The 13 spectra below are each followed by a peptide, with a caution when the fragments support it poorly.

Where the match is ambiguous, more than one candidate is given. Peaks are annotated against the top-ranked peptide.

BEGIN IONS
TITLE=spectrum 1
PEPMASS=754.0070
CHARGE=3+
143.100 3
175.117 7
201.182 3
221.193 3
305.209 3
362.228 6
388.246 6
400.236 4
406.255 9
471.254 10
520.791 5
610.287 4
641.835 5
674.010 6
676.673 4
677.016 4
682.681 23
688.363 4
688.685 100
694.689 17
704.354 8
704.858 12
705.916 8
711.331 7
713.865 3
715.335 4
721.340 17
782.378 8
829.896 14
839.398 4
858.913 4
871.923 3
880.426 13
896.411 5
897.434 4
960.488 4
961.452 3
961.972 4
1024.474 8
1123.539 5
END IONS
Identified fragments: 175.12 is y1 +R, 610.29 is y5, 711.33 is y6 +T, 782.38 is y7 +A, 896.41 is y8 +N, 1024.47 is y10 +GA, 1123.54 is y11 +V, 406.26 is b1 +[iTRAQ8plex]-T, 721.34 is p-98(3+), 305.21 is intact tag
Top candidate: [iTRAQ8plex]-TPS[Phospho]RSGS[Phospho]VGANATNSFSR
Confidence: less likely
Alternatives: [iTRAQ8plex]-TPS[Phospho]RS[Phospho]GSVGANATNSFSR (less likely); [iTRAQ8plex]-TPSRS[Phospho]GS[Phospho]VGANATNSFSR (less likely); [iTRAQ8plex]-T[Phospho]PSRSGS[Phospho]VGANATNSFSR (less likely)
The peaks do not settle the modification site.

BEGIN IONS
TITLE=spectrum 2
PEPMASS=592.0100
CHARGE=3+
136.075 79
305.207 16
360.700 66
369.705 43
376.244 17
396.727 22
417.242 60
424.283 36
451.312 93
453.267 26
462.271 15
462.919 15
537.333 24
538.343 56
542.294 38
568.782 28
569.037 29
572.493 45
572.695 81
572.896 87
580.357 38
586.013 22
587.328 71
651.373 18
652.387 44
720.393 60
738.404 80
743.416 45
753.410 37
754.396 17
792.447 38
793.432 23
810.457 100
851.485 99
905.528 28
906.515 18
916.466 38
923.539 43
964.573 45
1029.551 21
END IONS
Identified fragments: 451.31 is y1 +K[iTRAQ8plex], 538.34 is y2 +S, 652.39 is y3 +N, 810.46 is y5 +GT, 923.54 is y6 +I, 462.27 is y6(2+), 376.24 is b1 +[iTRAQ8plex]-A, 651.37 is b3 +FQ, 738.40 is b4 +S, 851.49 is b5 +I, 964.57 is b6 +I, 792.45 is y5-18, 793.43 is y5-17, 396.73 is y5-18(2+), 905.53 is y6-18, 906.52 is y6-17, 453.27 is y6-18(2+), 720.39 is b4-18, 586.01 is p-18(3+), 305.21 is intact tag
Top candidate: [iTRAQ8plex]-AFQSIIGTNSK[iTRAQ8plex]
Confidence: almost certain
Explained intensity: 49%
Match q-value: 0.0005

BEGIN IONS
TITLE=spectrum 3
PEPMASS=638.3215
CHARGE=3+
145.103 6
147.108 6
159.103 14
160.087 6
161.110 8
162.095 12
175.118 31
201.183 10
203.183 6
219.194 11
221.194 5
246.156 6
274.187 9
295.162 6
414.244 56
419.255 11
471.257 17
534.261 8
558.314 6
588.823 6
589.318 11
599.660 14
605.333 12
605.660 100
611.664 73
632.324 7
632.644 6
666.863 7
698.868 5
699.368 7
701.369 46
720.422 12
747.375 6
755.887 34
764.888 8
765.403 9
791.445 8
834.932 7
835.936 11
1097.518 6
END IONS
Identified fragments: 175.12 is y1 +R, 246.16 is y2 +A, 159.10 is y3(2+) +A, 414.24 is y4 +P, 419.26 is b1 +[iTRAQ8plex]-N, 720.42 is b4 +STI, 791.45 is b5 +A, 666.86 is b11(2+), 698.87 is y15-98(2+), 589.32 is b3-18, 701.37 is b12-98(2+), 605.66 is p-98(3+), 632.32 is p-18(3+), 632.64 is p-17(3+), 699.37 is y15-98(2+) iso1
Top candidate: [iTRAQ8plex]-NSTIAGPSSRGS[Phospho]PAAR
Confidence: highly likely
Explained intensity: 52%
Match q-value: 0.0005

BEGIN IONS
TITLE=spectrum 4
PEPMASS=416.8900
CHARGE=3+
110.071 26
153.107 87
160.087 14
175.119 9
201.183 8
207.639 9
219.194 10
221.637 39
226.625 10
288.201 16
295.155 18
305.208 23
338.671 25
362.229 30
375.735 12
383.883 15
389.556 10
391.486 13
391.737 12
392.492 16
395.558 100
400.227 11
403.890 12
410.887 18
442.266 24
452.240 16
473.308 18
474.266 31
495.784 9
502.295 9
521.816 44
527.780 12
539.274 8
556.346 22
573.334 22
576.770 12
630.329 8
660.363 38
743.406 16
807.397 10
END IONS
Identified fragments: 175.12 is y1 +R, 288.20 is y2 +L, 474.27 is y4 +GE, 573.33 is y5 +V, 660.36 is y6 +S, 807.40 is y7 +M[Oxidation], 442.27 is b1 +[iTRAQ8plex]-H, 221.64 is b1(2+), 295.16 is b2(2+) +M[Oxidation], 338.67 is b3(2+) +S, 395.56 is p-64(3+), 410.89 is p-18(3+), 110.07 is imm H, 305.21 is intact tag
Top candidate: [iTRAQ8plex]-HM[Oxidation]SVGELR
Confidence: almost certain
Explained intensity: 47%
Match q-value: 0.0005

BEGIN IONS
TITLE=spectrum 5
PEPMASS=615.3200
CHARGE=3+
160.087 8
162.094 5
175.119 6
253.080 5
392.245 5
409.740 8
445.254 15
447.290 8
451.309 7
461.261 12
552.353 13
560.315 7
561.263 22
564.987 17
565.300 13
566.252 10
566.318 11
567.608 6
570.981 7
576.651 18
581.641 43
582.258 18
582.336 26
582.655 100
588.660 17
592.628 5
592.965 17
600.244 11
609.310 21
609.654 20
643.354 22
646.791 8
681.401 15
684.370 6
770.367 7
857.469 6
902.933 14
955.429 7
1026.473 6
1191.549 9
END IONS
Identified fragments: 451.31 is y1 +K[iTRAQ8plex], 552.35 is y2 +T, 681.40 is y3 +E, 409.74 is y4(2+) +H, 445.25 is y5(2+) +A, 643.35 is y9(2+), 392.25 is b1 +[iTRAQ8plex]-S, 955.43 is b6, 1026.47 is b7 +A, 646.79 is b9(2+) +HE, 461.26 is b2-98, 857.47 is b6-98, 582.66 is p-98(3+), 609.31 is p-18(3+), 609.65 is p-17(3+)
Top candidate: [iTRAQ8plex]-SS[Phospho]PALDAHETK[iTRAQ8plex]
Confidence: almost certain
Explained intensity: 45%
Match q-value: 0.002

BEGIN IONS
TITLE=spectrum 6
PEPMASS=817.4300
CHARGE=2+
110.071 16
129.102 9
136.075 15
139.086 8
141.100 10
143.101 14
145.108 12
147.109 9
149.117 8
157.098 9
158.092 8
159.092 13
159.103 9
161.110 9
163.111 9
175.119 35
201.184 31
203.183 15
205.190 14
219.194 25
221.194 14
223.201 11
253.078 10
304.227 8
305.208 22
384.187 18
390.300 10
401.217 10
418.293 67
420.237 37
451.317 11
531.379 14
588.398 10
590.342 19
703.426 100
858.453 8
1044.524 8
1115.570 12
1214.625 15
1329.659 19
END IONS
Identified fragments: 175.12 is y1 +R, 401.22 is y3 +PE, 858.45 is y7, 1044.52 is y8 +W, 1115.57 is y9 +A, 1214.63 is y10 +V, 420.24 is b1 +[iTRAQ8plex]-D, 590.34 is b3 +VA, 158.09 is y1-17, 384.19 is y3-17, 159.09 is imm W
Top candidate: [iTRAQ8plex]-DVAWLGWTPER
Confidence: almost certain
Explained intensity: 26%
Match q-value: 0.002

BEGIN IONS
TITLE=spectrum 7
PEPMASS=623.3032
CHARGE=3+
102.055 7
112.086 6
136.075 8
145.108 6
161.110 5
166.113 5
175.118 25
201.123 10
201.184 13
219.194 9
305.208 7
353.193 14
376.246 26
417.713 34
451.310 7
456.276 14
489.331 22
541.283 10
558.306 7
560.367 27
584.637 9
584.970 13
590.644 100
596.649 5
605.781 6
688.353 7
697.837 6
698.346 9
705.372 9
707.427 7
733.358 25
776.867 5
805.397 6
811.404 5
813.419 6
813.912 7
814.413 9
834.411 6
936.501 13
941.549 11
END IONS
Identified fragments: 175.12 is y1 +R, 166.11 is y2(2+) +R, 376.25 is b1 +[iTRAQ8plex]-A, 489.33 is b2 +L, 560.37 is b3 +A, 707.43 is b4 +F, 936.50 is b6 +ND, 558.31 is y5-98, 705.37 is y6-98, 353.19 is y6-98(2+), 834.41 is y7-98, 417.71 is y7-98(2+), 605.78 is y10-98(2+), 697.84 is y12-98(2+), 590.64 is p-98(3+), 102.06 is imm E, 112.09 is imm R-17, 305.21 is intact tag
Top candidate: [iTRAQ8plex]-ALAFNDEFSAS[Phospho]RR
Confidence: about even
Alternatives: [iTRAQ8plex]-ALAFNDEFS[Phospho]ASRR (about even)
The peaks do not settle the modification site.

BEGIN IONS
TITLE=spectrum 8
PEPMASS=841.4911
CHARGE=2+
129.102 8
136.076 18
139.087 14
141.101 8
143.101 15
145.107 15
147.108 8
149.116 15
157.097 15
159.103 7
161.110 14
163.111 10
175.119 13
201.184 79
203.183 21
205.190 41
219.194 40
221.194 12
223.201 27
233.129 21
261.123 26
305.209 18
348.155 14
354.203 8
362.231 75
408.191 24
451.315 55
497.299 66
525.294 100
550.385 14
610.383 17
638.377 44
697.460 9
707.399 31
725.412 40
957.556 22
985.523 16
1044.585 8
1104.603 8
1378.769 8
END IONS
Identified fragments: 451.32 is y1 +K[iTRAQ8plex], 550.39 is y2 +V, 697.46 is y3 +F, 957.56 is y5 +PY, 1044.59 is y6 +S, 362.23 is b1 +[iTRAQ8plex]-G, 525.29 is b2 +Y, 638.38 is b3 +I, 725.41 is b4 +S, 985.52 is b6 +PY, 707.40 is b4-18, 497.30 is a2, 610.38 is a3, 233.13 is int PY-28, 261.12 is int PY, 348.16 is int SPY, 408.19 is int PYF, 136.08 is imm Y, 305.21 is intact tag
Top candidate: [iTRAQ8plex]-GYISPYFVK[iTRAQ8plex]
Confidence: almost certain
Explained intensity: 62%
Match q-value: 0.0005

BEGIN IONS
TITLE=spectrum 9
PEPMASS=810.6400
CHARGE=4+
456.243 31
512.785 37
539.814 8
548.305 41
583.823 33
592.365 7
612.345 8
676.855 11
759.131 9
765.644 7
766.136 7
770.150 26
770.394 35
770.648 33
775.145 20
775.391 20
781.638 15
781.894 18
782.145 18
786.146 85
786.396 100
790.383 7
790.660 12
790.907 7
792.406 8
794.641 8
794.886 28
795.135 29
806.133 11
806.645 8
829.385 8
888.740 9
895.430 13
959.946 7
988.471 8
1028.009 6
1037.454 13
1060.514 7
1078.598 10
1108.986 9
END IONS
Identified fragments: 829.39 is y14(2+), 1037.45 is y18(2+), 456.24 is b5(2+), 512.79 is b6(2+) +I, 548.31 is b7(2+) +A, 583.82 is b8(2+) +A, 676.86 is b10(2+) +GE, 895.43 is y16-98(2+), 959.95 is y17-98(2+), 988.47 is y18-98(2+), 786.15 is p-98(4+), 794.64 is p-64(4+), 806.13 is p-18(4+), 786.40 is p-98(4+) iso1, 794.89 is p-64(4+) iso1, 795.14 is p-64(4+) iso2
Top candidate: [iTRAQ8plex]-RGYTEIAAGETEPLRETSTSM[Oxidation]IS[Phospho]PSR
Confidence: about even
Alternatives: [iTRAQ8plex]-RGYTEIAAGETEPLRETSTSM[Oxidation]ISPS[Phospho]R (less likely); [iTRAQ8plex]-RGYTEIAAGETEPLRETSTS[Phospho]M[Oxidation]ISPSR (less likely); [iTRAQ8plex]-RGYTEIAAGETEPLRETS[Phospho]TSM[Oxidation]ISPSR (less likely)
The peaks do not settle the modification site.

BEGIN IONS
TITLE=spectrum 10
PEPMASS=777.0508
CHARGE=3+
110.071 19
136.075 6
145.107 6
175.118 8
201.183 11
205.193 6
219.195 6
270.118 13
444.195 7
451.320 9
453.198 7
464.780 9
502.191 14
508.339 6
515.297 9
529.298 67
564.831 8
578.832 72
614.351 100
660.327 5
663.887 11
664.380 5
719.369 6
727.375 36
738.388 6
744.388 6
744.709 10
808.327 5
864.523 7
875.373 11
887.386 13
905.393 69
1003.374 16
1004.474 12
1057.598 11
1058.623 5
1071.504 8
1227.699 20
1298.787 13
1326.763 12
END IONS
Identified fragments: 175.12 is y1 +R, 1003.37 is y9, 502.19 is y9(2+), 464.78 is b5(2+), 1057.60 is b6 +E, 529.30 is b6(2+), 578.83 is b7(2+) +V, 1227.70 is b8 +A, 614.35 is b8(2+), 1326.76 is b9 +V, 663.89 is b9(2+), 808.33 is y8-98, 905.39 is y9-98, 453.20 is y9-98(2+), 1004.47 is y10-98, 744.39 is p-98(3+)
Top candidate: [iTRAQ8plex]-RPQLEEVAVPSSS[Phospho]ESSSR
Confidence: less likely
Alternatives: [iTRAQ8plex]-RPQLEEVAVPSSSES[Phospho]SSR (less likely); [iTRAQ8plex]-RPQLEEVAVPSS[Phospho]SESSSR (less likely); [iTRAQ8plex]-RPQLEEVAVPSSSESS[Phospho]SR (less likely)
The peaks do not settle the modification site.

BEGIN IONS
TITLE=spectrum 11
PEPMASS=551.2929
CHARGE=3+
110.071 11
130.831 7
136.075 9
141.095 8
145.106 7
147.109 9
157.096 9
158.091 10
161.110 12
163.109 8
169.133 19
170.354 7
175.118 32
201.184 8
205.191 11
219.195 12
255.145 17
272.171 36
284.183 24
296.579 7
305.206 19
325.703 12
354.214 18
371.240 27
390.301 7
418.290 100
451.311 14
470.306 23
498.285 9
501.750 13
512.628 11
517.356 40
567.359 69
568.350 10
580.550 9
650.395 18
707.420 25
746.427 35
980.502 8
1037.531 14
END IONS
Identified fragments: 175.12 is y1 +R, 272.17 is y2 +P, 371.24 is y3 +V, 470.31 is y4 +V, 567.36 is y5 +P, 284.18 is y5(2+), 418.29 is b1 +[iTRAQ8plex]-L, 517.36 is b2 +V, 746.43 is b5 +GGD, 158.09 is y1-17, 255.15 is y2-17, 354.21 is y3-17, 650.40 is y6-98, 325.70 is y6-98(2+), 707.42 is y7-98, 980.50 is y10-98, 1037.53 is y11-98, 390.30 is a1, 157.10 is int VG
Top candidate: [iTRAQ8plex]-LVGGDTGT[Phospho]PVVPR
Confidence: almost certain
Explained intensity: 70%

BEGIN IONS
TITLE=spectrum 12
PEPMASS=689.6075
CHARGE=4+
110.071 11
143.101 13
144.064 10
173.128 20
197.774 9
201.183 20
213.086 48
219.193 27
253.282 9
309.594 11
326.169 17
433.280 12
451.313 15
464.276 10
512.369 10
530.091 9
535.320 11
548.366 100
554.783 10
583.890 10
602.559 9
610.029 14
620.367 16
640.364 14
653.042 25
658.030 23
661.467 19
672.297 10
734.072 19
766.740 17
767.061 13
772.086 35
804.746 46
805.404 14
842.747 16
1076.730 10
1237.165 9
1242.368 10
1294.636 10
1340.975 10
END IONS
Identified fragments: 451.31 is y1 +K[iTRAQ8plex], 548.37 is y2 +P, 464.28 is y5(2+) +HEI, 535.32 is y7(2+) +AA, 620.37 is y9(2+) +GL, 144.06 is b1 +[Acetyl]-T, 213.09 is b2-98, 326.17 is b3-98, 110.07 is imm H
Top candidate: [Acetyl]-TS[Phospho]LNDQESSK[iTRAQ8plex]GLAAHEIPK[iTRAQ8plex]
Confidence: about even
Alternatives: [Acetyl]-TSLNDQES[Phospho]SK[iTRAQ8plex]GLAAHEIPK[iTRAQ8plex] (less likely); [Acetyl]-TSLNDQESS[Phospho]K[iTRAQ8plex]GLAAHEIPK[iTRAQ8plex] (less likely)
The peaks do not settle the modification site.

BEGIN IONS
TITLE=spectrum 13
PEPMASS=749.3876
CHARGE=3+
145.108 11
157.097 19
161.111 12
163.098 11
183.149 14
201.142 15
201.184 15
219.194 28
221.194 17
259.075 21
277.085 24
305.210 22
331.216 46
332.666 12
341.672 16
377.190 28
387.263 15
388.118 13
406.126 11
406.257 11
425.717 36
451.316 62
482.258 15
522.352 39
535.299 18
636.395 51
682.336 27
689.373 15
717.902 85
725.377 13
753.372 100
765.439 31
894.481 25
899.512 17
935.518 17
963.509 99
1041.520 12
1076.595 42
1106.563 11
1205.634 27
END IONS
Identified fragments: 451.32 is y1 +K[iTRAQ8plex], 522.35 is y2 +A, 636.40 is y3 +N, 765.44 is y4 +E, 894.48 is y5 +E, 1041.52 is y6 +M[Oxidation], 406.26 is b1 +[iTRAQ8plex]-T, 535.30 is b2 +E, 682.34 is b3 +M[Oxidation], 753.37 is b4 +A, 963.51 is b6 +PL, 1076.60 is b7 +L, 1205.63 is b8 +E, 1106.56 is y7-64, 689.37 is b4-64, 899.51 is b6-64, 725.38 is a4, 935.52 is a6, 259.08 is int EM[Oxidation]-18, 277.09 is int EM[Oxidation], 388.12 is int EM[Oxidation]E-18, 406.13 is int EM[Oxidation]E, 305.21 is intact tag
Top candidate: [iTRAQ8plex]-TEM[Oxidation]APLLEM[Oxidation]EENAK[iTRAQ8plex]
Confidence: almost certain
Explained intensity: 64%
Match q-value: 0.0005

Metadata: Origin (species): Phaeodactylum tricornutum. Proteins were subjected to digestion with trypsin. MS instrument: LTQ Orbitrap Velos.